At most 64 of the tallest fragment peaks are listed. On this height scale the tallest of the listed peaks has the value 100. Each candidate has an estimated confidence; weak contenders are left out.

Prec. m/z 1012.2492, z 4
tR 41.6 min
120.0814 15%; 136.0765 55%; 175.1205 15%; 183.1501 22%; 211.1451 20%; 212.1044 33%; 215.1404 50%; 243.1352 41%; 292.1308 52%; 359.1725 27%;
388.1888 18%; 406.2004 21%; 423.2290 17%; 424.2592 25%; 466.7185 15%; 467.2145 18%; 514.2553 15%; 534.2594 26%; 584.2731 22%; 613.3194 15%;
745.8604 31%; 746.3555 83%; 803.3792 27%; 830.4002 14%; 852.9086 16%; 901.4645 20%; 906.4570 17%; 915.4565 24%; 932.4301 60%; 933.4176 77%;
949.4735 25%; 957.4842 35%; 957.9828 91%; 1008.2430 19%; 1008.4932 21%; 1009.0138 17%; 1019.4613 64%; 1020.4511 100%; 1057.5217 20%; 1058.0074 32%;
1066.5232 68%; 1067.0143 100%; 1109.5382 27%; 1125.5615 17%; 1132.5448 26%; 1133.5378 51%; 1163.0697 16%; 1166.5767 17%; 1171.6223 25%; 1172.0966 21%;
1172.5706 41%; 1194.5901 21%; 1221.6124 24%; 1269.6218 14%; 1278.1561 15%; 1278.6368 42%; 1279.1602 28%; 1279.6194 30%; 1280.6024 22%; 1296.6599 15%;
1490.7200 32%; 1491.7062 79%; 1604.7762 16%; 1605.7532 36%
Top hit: EIYQPWHTFKDNVGISTDPIVNPNFISPHN(+0.98)FMMR
Conf.: 0.45
Next best: EIYQPWHTFKDNVGISTDPIVNPN(+0.98)FISPHNFMMR (confidence 0.25); EIYQPWHTFKDNVGISTDPIVN(+0.98)PNFISPHNFMMR (confidence 0.10)
The peaks do not settle the modification site.
From protein: Adenylyl-sulfate reductase subunit alpha (aprA, A0A4P6HRV0) | Location: 510-543 | Observed mass: 4044.968 Da
What each peak is, assuming the first: Imm-F 120.0814; Imm-Y 136.0765; y1 175.1205; int. PI-CO 183.1501; int. PI 211.1451; int. NP 212.1044; a2 215.1404; b2 243.1352; int. YQ 292.1308; int. PNF 359.1725; b3-H2O 388.1888; b3 406.2004; int. PIVN 424.2592; y7^2+ 467.2145; b4 534.2594; y4 584.2731; y12^2+ 746.3555; y13^2+ 803.3792; y14^2+ 852.9086; b15-NH3^2+ 906.4570; y7 933.4176; b16-H2O^2+ 949.4735; y16^2+ 957.9828; b17^2+ 1009.0138; y8 1020.4511; b18-H2O^2+ 1057.5217; b18-NH3^2+ 1058.0074; b18^2+ 1066.5232; y19^2+ 1109.5382; y9 1133.5378; b20-NH3^2+ 1163.0697; y21^2+ 1194.5901; b22-NH3^2+ 1269.6218; b22^2+ 1278.1561; y10 1280.6024; y12 1491.7062; y13 1605.7532

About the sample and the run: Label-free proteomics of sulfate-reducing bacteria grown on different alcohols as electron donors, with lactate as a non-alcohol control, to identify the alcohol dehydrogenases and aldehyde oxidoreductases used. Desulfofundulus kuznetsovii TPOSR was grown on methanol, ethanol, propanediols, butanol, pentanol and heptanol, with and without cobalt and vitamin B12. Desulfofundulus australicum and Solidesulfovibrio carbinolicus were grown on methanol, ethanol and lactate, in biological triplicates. The peptides come from proteins digested with trypsin. Spectra were acquired by HCD fragmentation; the instrument was Orbitrap Exploris 480.